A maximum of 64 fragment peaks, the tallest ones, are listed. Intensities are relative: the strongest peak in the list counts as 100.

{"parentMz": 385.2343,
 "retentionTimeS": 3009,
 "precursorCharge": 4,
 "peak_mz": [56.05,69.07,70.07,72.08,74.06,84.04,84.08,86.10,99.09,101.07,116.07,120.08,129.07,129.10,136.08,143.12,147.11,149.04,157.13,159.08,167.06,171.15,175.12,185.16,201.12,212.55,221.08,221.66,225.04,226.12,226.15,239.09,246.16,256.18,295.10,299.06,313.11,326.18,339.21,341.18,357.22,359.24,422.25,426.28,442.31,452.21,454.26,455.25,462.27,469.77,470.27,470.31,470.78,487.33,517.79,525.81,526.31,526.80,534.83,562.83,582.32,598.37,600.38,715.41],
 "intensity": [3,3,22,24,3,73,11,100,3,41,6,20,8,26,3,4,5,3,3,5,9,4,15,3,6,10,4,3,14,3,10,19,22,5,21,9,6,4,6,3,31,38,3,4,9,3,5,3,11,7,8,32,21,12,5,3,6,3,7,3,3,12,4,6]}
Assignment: RVTIQPKDLQLAR (99%)
Modified residues: none | Chemical formula: C67H120N22O19 | Calculated mass: 1536.9100 Da
Fragment ions: {"175.12": "y1", "246.16": "y2", "359.24": "y3", "600.38": "y5", "715.41": "y6", "422.25": "y7^2", "470.78": "y8^2", "256.18": "b2", "357.22": "b3", "470.31": "b4", "598.37": "b5", "469.77": "b8^2", "470.27": "y4-NH3", "462.27": "y8-NH3^2", "525.81": "y9-H2O^2", "120.08": "b2-NH3^2", "339.21": "b3-H2O", "442.31": "a4", "201.12": "int(VT)", "226.12": "int(QP)", "226.15": "int(PK)", "341.18": "int(PKD)", "454.26": "int(PKDL)", "582.32": "int(PKDLQ)", "70.07": "immonium P", "72.08": "immonium V", "74.06": "immonium T", "84.04": "immonium Q-NH3", "84.08": "immonium K-NH3", "86.10": "immonium L/I", "101.07": "immonium Q"}

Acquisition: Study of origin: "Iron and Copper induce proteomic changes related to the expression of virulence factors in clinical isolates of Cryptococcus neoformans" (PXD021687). The sample originates from Cryptococcus neoformans VNI. The study asks how combined iron and copper exposure changes the cytoplasmic proteome of two clinical isolates of Cryptococcus neoformans var. grubii VNI with high and low pathogenicity. Each isolate was grown in minimal medium with or without 50 µM iron plus 500 µM copper, in four biological replicates, and the conditions were compared by label-free quantitative proteomics. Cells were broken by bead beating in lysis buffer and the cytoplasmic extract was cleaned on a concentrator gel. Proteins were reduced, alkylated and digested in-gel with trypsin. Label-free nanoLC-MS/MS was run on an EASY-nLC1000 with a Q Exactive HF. The sample: strain: clinical isolate 2807 (VNI); material: cytoplasmic protein extract of yeast cells; medium: minimal medium. The proteins had been digested by trypsin. Mass spectrometer used: Q Exactive HF.